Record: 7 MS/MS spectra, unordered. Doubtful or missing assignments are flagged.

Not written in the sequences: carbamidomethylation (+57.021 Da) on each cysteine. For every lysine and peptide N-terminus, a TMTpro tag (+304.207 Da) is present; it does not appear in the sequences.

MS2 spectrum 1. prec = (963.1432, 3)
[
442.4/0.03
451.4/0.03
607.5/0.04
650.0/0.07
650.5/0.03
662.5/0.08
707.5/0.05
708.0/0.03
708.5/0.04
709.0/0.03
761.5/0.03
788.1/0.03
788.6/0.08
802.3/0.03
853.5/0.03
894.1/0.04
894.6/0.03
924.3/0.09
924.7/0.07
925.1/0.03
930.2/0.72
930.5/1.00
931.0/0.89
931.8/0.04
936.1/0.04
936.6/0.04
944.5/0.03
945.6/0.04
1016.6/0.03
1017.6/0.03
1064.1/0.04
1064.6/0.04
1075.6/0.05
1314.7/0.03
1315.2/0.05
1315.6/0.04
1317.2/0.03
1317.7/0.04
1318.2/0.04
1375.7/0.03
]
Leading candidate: DDIIENAPTTHTEEYSGEEK as its M+1 isotope
How sure: tentative, 40%
Alternative assignments: other (tentative, 60%)
Peak identities:
| m/z | ion |
|---|---|
| 1075.6 | b7 |
| 936.1 | b14++ |
| 761.5 | b4 |
| 451.4 | y1 |
| 853.5 | y5 |
| 1375.7 | y9 |
| 1016.6 | y6 |

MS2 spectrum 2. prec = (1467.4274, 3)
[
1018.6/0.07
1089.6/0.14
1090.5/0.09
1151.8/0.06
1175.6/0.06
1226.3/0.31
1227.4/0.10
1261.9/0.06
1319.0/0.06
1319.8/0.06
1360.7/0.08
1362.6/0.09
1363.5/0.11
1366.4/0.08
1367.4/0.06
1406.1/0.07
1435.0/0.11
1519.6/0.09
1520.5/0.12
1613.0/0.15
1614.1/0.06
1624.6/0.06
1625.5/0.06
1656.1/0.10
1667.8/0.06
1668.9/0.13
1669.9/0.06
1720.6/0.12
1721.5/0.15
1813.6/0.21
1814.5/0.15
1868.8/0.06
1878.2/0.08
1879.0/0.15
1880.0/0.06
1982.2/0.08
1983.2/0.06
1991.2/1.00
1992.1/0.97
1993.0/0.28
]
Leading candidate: LPEEWSQ[+0.9840]WLGGSSWPGYVRPLPPAAIESPAVAAPAYSR as its M+2 isotope
How sure: fair, 75%
Alternative assignments: LPEEWSQWLGGSSWPGYVRPLPPAAIESPAVAAPAYSR as its M+3 isotope (speculative, 15%)
The 1 Da shift has two readings: isotope or deamidation.
Protein: Heat shock protein beta-1 (HSPB1, P04792)
Peak identities (top candidate):
| m/z | ion |
|---|---|
| 1991.2 | y37++ |
| 1813.6 | y34++ |
| 1089.6 | y11 |
| 1720.6 | y33++ |
| 1362.6 | y26++ |
| 1090.5 | y11 iso1 |
| 1519.6 | y30++ |
| 1982.2 | y37-H2O++ |
| 1878.2 | y35++ or y19 |
| 1366.4 | b21++ |
| 1018.6 | a6 |
| 1175.6 | b7 |
| 1319.0 | y25++ |

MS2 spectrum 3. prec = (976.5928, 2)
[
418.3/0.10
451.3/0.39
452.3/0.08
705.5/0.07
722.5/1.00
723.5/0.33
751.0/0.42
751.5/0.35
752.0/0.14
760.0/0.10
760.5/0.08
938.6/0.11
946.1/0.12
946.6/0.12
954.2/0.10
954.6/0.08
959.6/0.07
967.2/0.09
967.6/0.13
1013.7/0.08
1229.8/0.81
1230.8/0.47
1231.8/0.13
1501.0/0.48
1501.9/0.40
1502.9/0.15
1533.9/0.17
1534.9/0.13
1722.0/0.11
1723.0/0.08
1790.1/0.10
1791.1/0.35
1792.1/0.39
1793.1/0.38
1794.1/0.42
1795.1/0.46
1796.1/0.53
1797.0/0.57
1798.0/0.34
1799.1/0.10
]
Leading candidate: IYKTDRDK as its M+1 isotope
How sure: good, 95%
Chemical formula: C69[13C]21H150N16[15N]6O24
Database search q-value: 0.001
Protein: Ubiquitin-conjugating enzyme E2 D3 (UBE2D3, P61077)
Order taken from the database: Y2-K3, T4-D5, R6-D7
Peak identities:
| m/z | ion |
|---|---|
| 722.5 | y3 |
| 1229.8 | b5 |
| 1501.0 | b7 |
| 1230.8 | b5 iso1 |
| 751.0 | b7++ |
| 1501.9 | b7 iso1 |
| 451.3 | y1 |
| 723.5 | y3 iso1 |
| 1533.9 | y7 |
| 1534.9 | y7 iso1 |
| 938.6 | y5 |
| 418.3 | b1 |
| 967.2 | parent-H2O++ |
| 1013.7 | b3 |
| 452.3 | y1 iso1 |
| 705.5 | y3-NH3 |

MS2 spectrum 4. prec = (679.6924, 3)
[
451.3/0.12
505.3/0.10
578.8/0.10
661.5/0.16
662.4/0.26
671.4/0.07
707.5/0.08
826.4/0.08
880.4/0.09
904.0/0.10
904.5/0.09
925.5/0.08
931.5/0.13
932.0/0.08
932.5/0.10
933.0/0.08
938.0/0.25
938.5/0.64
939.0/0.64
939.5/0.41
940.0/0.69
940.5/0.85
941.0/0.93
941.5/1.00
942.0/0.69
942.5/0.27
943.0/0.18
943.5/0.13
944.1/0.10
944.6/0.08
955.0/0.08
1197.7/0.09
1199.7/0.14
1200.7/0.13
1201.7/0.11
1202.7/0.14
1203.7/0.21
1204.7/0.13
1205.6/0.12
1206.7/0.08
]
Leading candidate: KGSQFGQSCCLR as its M+1 isotope
How sure: tentative, 55%
Alternative assignments: GCGKADEGRGHER (speculative, 5%); other (tentative, 40%)
Another sequence also explains some of the peaks.
Peak identities (top candidate):
| m/z | ion |
|---|---|
| 662.4 | b7-H2O++ |
| 931.5 | b11++ |
| 505.3 | b4++ or y8-H2O++ |
| 880.4 | y7 |
| 671.4 | b7++ |

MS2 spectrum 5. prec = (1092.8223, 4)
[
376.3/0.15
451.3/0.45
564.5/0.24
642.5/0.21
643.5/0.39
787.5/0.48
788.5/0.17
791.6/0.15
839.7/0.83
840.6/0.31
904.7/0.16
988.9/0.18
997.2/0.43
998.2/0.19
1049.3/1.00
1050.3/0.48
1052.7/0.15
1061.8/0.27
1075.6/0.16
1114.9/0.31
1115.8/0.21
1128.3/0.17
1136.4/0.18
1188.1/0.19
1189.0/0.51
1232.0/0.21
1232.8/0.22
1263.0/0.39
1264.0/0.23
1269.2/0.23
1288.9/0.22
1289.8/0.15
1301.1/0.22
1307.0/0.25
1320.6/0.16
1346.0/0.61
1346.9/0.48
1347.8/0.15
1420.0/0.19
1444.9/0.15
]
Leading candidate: APISNPGMSEAGNFGGNSFMPAN[+0.9840]GLTVAQNQVLNLIK
How sure: speculative, 25%
Alternative assignments: APISNPGMSEAGNFGGNSFMPANGLTVAQNQVLNLIK as its M+1 isotope (speculative, 15%); APISN[+0.9840]PGMSEAGNFGGNSFMPANGLTVAQNQVLNLIK (speculative, 10%); APISNPGMSEAGN[+0.9840]FGGNSFMPANGLTVAQNQVLNLIK (speculative, 10%); other (tentative, 40%)
Peak identities (top candidate):
| m/z | ion |
|---|---|
| 839.7 | b14++ |
| 1346.0 | y23++ |
| 1189.0 | y19++ |
| 787.5 | b5 |
| 451.3 | y1 |
| 997.2 | b18++ |
| 1114.9 | y18++ or y7-NH3 |
| 1061.8 | b19-H2O++ |
| 564.5 | y2 |
| 1288.9 | b10 or y21++ |
| 1232.0 | y20++ |
| 1420.0 | y24++ |
| 1136.4 | b20++ |
| 788.5 | b5 iso1 |
| 904.7 | y5 |
| 791.6 | y4 |
| 376.3 | b1 |
| 1444.9 | y10 |

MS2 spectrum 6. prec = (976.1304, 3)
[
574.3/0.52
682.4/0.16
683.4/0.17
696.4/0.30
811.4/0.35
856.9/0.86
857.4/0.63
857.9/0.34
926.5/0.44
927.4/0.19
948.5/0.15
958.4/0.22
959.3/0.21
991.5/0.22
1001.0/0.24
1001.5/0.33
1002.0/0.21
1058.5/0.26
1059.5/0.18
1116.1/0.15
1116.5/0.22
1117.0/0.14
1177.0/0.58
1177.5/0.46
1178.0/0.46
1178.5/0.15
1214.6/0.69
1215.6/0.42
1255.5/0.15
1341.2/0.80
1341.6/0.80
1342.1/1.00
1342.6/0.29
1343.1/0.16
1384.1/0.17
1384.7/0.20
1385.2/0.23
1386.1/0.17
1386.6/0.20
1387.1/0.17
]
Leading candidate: IYDDDFFQNLDGVANALDNVDAR with a sodium ion in place of a proton (+21.982 Da); the site is not settled
How sure: tentative, 40%
Alternative assignments: other (tentative, 60%)
Peak identities:
| m/z | ion |
|---|---|
| 856.9 | b11++ |
| 1341.2 | b21++ |
| 1214.6 | y12 |
| 1177.0 | b18++ |
| 574.3 | y5 |
| 926.5 | b5 |
| 1215.6 | y12 iso1 |
| 811.4 | b4 |
| 696.4 | b3 |
| 1058.5 | y10 |
| 1001.0 | y18++ |
| 1059.5 | y10 iso1 |
| 1116.1 | y20++ |
| 1255.5 | y22++ |

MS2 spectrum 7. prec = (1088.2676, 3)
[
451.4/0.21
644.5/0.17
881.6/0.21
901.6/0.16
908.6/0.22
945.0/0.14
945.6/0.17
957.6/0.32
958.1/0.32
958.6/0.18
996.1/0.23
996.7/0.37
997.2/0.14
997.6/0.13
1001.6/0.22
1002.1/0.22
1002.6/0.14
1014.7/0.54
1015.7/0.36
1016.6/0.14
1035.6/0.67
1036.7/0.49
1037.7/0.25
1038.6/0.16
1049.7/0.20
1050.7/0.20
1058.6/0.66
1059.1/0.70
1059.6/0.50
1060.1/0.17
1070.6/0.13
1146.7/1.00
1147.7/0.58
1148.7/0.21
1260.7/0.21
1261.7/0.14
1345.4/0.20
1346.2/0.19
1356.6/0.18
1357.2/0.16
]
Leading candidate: EPLPPIQQHIWNMLNPPAEVTTK as its M+1 isotope
How sure: tentative, 50%
Alternative assignments: EPLPPIQQ[+0.9840]HIWNMLNPPAEVTTK (speculative, 15%); EPLPPIQ[+0.9840]QHIWNMLNPPAEVTTK (speculative, 10%); EPLPPIQQHIWN[+0.9840]MLNPPAEVTTK (speculative, 10%); other (speculative, 15%)
Protein: X-ray repair cross-complementing protein 5 (XRCC5, P13010)
Peak identities (top candidate):
| m/z | ion |
|---|---|
| 1146.7 | y8 |
| 1058.6 | b15++ |
| 1147.7 | y8 iso1 |
| 1001.6 | b14++ |
| 1260.7 | y9 |
| 881.6 | y5 |
| 451.4 | y1 |
| 1049.7 | y7 |
| 644.5 | b3 |
| 945.0 | b13++ |
| 1261.7 | y9 iso1 |

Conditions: The sample analysed here came from Homo sapiens. Immunoprecipitates were reduced, alkylated, digested on S-Trap micro columns with trypsin, TMT-labelled, pooled, and split by high-pH reversed-phase into fractions. They were analysed by LC-MS/MS on Orbitrap Fusion Lumos and LTQ Orbitrap Velos. Proteolysis was carried out with trypsin. Fragmentation: CID. Fragments were measured at unit resolution, so match them within 0.5 m/z.